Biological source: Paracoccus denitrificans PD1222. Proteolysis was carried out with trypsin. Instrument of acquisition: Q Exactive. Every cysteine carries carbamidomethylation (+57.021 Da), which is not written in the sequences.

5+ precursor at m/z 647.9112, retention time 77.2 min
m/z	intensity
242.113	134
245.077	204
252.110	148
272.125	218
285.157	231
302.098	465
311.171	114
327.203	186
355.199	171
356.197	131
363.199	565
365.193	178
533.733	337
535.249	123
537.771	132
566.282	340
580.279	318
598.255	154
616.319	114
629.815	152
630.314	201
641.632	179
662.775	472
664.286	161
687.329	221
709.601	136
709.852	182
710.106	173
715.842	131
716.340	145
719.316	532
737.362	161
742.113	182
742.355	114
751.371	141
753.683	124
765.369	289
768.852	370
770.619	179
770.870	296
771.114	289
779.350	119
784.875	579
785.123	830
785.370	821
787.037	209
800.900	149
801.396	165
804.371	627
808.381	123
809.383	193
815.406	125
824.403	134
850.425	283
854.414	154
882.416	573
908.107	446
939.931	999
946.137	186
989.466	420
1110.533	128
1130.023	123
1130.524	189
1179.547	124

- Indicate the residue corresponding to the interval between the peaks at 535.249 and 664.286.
  Observed difference: 129.037. Matching residue: glutamate (E). Residue mass: 129.043.

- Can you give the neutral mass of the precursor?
  In daltons, 3234.520, from (m/z − 1.00728) × 5.

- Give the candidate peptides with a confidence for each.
  VGDELGGHIVSGHVDGVAVIEEMRDEGDSTR, probability 99%

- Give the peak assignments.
  245.08 [DE internal]; 252.11 [GGH internal]; 272.13 [b3]; 302.10 [GDE internal]; 327.20 [GVAV internal]; 363.20 [y3]; 365.19 [LGGH internal]; 533.73 [y9 2+]; 535.25 [y5]; 598.26 [y10 2+]; 629.82 [b13 2+]; 630.31 [b13 2+ M+1]; 662.78 [y11 2+]; 664.29 [y6]; 719.32 [y12 2+]; 753.68 [y21 3+]; 765.37 [b16 2+]; 768.85 [y13 2+]; 804.37 [y14 2+]; 824.40 [y23 3+]; 850.43 [b18 2+]; 882.42 [y16 2+]; 908.11 [y26 3+]; 939.93 [y17 2+]; 989.47 [y18 2+]; 1130.02 [y21 2+]; 1130.52 [y21 2+ M+1]; 1179.55 [y22 2+]